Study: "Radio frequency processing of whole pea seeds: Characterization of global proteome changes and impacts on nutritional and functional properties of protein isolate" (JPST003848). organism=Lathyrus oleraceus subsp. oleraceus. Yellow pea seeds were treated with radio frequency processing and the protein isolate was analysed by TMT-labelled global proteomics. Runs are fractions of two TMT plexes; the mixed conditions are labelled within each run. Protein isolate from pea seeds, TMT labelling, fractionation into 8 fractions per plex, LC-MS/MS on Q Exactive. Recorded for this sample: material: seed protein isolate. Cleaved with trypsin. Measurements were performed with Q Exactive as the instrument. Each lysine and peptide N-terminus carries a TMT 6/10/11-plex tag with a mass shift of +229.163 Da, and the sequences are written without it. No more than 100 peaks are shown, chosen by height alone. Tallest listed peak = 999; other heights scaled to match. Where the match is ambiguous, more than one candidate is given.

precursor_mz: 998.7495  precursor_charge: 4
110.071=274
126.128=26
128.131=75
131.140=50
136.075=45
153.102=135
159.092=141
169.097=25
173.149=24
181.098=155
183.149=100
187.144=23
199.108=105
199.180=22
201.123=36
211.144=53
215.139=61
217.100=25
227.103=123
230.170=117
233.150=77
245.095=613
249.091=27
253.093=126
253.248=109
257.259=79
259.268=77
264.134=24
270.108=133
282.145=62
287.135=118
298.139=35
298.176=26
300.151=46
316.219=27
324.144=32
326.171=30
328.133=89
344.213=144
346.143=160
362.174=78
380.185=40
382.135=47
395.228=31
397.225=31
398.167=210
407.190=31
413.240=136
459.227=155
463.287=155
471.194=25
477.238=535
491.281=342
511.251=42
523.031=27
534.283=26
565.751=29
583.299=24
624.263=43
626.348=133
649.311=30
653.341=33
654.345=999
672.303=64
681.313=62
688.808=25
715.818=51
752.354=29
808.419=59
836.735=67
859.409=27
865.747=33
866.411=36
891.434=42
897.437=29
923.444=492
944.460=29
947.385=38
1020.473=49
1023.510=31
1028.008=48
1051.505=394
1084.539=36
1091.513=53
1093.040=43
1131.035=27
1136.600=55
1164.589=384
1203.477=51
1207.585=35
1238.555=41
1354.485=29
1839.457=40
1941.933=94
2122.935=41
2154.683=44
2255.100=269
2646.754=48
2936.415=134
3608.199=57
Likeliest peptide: NFYPGDQLPIWHDELEAHDSLLDIIGAPEPM(ox)TI
Confidence: 90%
Modified residues: oxidation on M31; Error: +3.4 ppm; Explained intensity: 76%; Cleavages seen: 13 of 32; From protein: Proteasome subunit beta (KIW84_050865, A0A9D4WIJ8); Residues: 200-232; Species: Pisum sativum; Neutral mass: 3990.969 Da; Stretches of unproven order: P4-G5, P9-E14, E16-A17, H18-E29, T32-I33
Assigned peaks: y2 = 233.150; y3 = 380.185; y4 = 477.238; b1 = 344.213; b2 = 491.281; b3 = 654.345; b5 = 808.419; b6 = 923.444; b7 = 1051.505; b8 = 1164.589; b14 = 1941.933; b15++ = 1028.008; b17 = 2255.100; y2-H2O = 215.139; y3-H2O = 362.174; y4-CH4SO = 413.240; y4-H2O = 459.227; y22-H2O++ = 1207.585; a1 = 316.219; a2 = 463.287; a3 = 626.348; a7 = 1023.510; a8 = 1136.600; internal AP = 169.097; internal LP-CO = 183.149; internal PE-CO = 199.108; internal SL = 201.123; internal LP = 211.144; internal PM(ox)-CO = 217.100; internal PE = 227.103; internal PM(ox) = 245.095; internal M(ox)T = 249.091; internal HD = 253.093; internal PGD = 270.108; internal APE = 298.139; internal WH = 324.144; internal PM(ox)T-H2O = 328.133; internal PM(ox)T = 346.143; internal HDE = 382.135; internal PIW = 397.225; internal PGDQ = 398.167; internal PEPM(ox) = 471.194; internal PGDQL = 511.251; internal PIWH = 534.283; internal PIWHD = 649.311; imm H = 110.071; imm Y = 136.075; imm W = 159.092; whole tag = 230.170; reporter = 126.128; reporter = 128.131; reporter = 131.140